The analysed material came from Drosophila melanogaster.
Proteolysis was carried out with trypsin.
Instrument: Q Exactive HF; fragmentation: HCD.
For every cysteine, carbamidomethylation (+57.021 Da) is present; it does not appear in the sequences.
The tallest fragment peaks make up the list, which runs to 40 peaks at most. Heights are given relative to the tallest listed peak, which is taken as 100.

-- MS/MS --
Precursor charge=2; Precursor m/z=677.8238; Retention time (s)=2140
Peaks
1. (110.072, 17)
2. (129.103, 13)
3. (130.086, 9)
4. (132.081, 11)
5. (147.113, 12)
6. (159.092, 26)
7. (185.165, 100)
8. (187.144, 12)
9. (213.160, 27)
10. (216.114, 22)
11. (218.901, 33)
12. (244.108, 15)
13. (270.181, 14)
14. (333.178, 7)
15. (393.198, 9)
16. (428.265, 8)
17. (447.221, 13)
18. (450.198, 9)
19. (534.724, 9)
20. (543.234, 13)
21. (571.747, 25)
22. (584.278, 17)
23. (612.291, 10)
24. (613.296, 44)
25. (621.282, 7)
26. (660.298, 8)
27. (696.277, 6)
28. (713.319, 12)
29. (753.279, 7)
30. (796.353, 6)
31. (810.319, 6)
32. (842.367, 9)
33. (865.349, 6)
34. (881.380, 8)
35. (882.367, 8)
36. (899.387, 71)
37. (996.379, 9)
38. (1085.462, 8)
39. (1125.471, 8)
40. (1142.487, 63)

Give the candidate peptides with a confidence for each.
#1 LVGWGEEHNGEK [99%]

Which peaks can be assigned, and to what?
[(147.113, "y1"), (333.178, "y3"), (447.221, "y4"), (584.278, "y5"), (713.319, "y6"), (842.367, "y7"), (899.387, "y8"), (450.198, "y8 2+"), (1085.462, "y9"), (543.234, "y9 2+"), (1142.487, "y10"), (571.747, "y10 2+"), (621.282, "y11 2+"), (213.160, "b2"), (270.181, "b3"), (129.103, "y1-H2O"), (130.086, "y1-NH3"), (881.380, "y8-H2O"), (882.367, "y8-NH3"), (534.724, "y9-NH3 2+"), (1125.471, "y10-NH3"), (185.165, "a2"), (216.114, "int. GW-CO"), (244.108, "int. GW"), (110.072, "imm H"), (159.092, "imm W")]

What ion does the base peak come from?
The peak at m/z 185.165 comes from a2, that is, the first 2 residues (LV), charge 1+, minus CO.

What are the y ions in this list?
y1, y3, y4, y5, y6, y7, y8, y9, y10 and y11.

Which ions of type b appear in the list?
b2 and b3.

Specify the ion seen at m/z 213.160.
m/z 213.160 corresponds to b2, i.e. the first 2 residues (LV), charge 1+.